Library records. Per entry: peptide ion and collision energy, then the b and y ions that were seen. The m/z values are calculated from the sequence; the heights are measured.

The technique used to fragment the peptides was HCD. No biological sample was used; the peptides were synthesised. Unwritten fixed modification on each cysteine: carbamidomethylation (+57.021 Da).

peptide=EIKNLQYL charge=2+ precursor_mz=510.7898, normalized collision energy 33
- (132.102, 63) y1
- (243.134, 4) b2
- (295.165, 100) y2
- (371.229, 3) b3
- (485.272, 13) b4
- (598.356, 22) b5
- (726.414, 27) b6
- (778.446, 26) y6
- (889.478, 4) b7

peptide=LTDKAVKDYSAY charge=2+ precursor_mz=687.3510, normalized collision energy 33
- (182.081, 100) y1
- (215.139, 29) b2
- (253.118, 43) y2
- (330.166, 6) b3
- (340.150, 12) y3
- (436.248, 6) b8++
- (458.261, 11) b4
- (517.779, 8) b9++
- (522.772, 14) y9++
- (529.298, 39) b5
- (561.295, 9) b10++
- (580.285, 5) y10++
- (596.814, 10) b11++
- (628.366, 38) b6
- (630.809, 14) y11++
- (746.336, 38) y6
- (756.461, 4) b7
- (845.404, 24) y7
- (871.488, 14) b8
- (916.441, 34) y8
- (1034.552, 11) b9
- (1044.536, 21) y9
- (1121.584, 9) b10
- (1159.563, 21) y10
- (1192.621, 7) b11

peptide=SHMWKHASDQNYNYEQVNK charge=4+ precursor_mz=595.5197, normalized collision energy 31
- (147.113, 10) y1
- (225.098, 63) b2
- (261.156, 37) y2
- (356.139, 26) b3
- (360.224, 21) y3
- (390.698, 3) y6++
- (439.708, 6) b7++
- (441.528, 6) b11+++
- (483.224, 5) b8++
- (488.283, 28) y4
- (495.882, 5) b12+++
- (540.738, 19) b9++
- (542.218, 6) b4
- (604.767, 38) b10++
- (613.287, 2) y15+++
- (617.325, 35) y5
- (661.788, 100) b11++
- (670.313, 3) b5
- (743.320, 17) b12++
- (780.389, 50) y6
- (786.850, 2) y13++
- (800.341, 17) b13++
- (878.409, 10) b7
- (894.432, 35) y7
- (946.394, 2) b15++
- (1057.495, 2) y8

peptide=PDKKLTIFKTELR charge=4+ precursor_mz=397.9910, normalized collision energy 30
- (175.119, 19) y1
- (213.087, 23) b2
- (235.142, 7) b4++
- (259.650, 7) y4++
- (288.203, 69) y2
- (291.684, 17) b5++
- (315.192, 5) b8+++
- (323.698, 12) y5++
- (341.182, 11) b3
- (342.208, 3) b6++
- (391.573, 3) b10+++
- (397.232, 39) y6++
- (398.750, 14) b7++
- (417.246, 54) y3
- (453.774, 15) y7++
- (459.626, 12) y11+++
- (469.277, 6) b4
- (472.284, 6) b8++
- (497.968, 29) y12+++
- (504.298, 32) y8++
- (518.293, 100) y4
- (536.332, 6) b9++
- (560.840, 12) y9++
- (582.361, 4) b5
- (624.887, 17) y10++
- (646.388, 38) y5
- (683.409, 5) b6
- (793.457, 39) y6
- (796.493, 4) b7
- (906.541, 5) y7
- (943.561, 3) b8
- (1007.588, 3) y8

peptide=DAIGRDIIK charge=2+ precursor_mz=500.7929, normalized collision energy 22
- (147.113, 60) y1
- (187.071, 7) b2
- (260.197, 14) y2
- (300.155, 5) b3
- (351.219, 2) y6++
- (371.198, 5) b7++
- (373.281, 31) y3
- (407.761, 21) y7++
- (427.740, 2) b8++
- (443.279, 100) y8++
- (488.308, 1) y4
- (513.278, 3) b5
- (628.305, 32) b6
- (701.430, 16) y6
- (741.389, 30) b7
- (814.515, 6) y7
- (854.473, 65) b8

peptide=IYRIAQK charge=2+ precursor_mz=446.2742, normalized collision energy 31
- (147.113, 71) y1
- (275.171, 9) y2
- (277.155, 9) b2
- (309.192, 5) b5++
- (346.208, 8) y3
- (373.221, 3) b6++
- (389.732, 12) y6++
- (433.256, 37) b3
- (459.293, 6) y4
- (546.340, 18) b4
- (615.394, 43) y5
- (617.377, 80) b5
- (745.436, 100) b6
- (778.457, 84) y6

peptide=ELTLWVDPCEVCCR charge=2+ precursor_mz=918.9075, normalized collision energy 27
- (175.119, 2) y1
- (243.134, 6) b2
- (335.150, 3) y2
- (344.182, 20) b3
- (457.266, 10) b4
- (490.691, 3) y7++
- (495.180, 10) y3
- (548.204, 2) y8++
- (594.249, 4) y4
- (643.345, 14) b5
- (690.778, 7) y10++
- (723.291, 2) y5
- (742.413, 8) b6
- (747.320, 2) y11++
- (857.440, 4) b7
- (883.322, 2) y6
- (980.375, 100) y7
- (1095.402, 71) y8
- (1194.470, 57) y9
- (1380.549, 42) y10
- (1493.633, 6) y11
- (1594.681, 2) y12